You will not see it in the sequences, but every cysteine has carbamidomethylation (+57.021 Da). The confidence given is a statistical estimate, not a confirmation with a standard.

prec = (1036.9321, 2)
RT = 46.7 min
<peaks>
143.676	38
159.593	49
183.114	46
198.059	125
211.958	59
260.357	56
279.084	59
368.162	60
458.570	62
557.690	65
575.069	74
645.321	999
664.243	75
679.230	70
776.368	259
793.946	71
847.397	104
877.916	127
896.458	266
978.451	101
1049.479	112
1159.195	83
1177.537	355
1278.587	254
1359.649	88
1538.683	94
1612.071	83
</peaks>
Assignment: MM[+15.9949]QEQMTGAAMAMPADTNK (confidence 50%) or M[+15.9949]MQEQMTGAAMAMPADTNK (confidence 50%)
Protein: ER membrane protein complex subunit 3 (EMC3, Q9P0I2)
Protein positions: 198-216
Taxon: Homo sapiens
Assignments, taking the likeliest candidate: 279.08 b2, 645.32 y6, 664.24 b5, 776.37 y7, 847.40 y8, 978.45 y9, 1049.48 y10, 1177.54 y12, 1278.59 y13

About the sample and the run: The origin of the sample is Homo sapiens. The sample: strain: U2OS; treatment: hydroxyurea; time: 24 h; extract: His10-SUMO-2 conjugate purification (denaturing). The enzyme used for digestion was trypsin. Acquired with HCD fragmentation.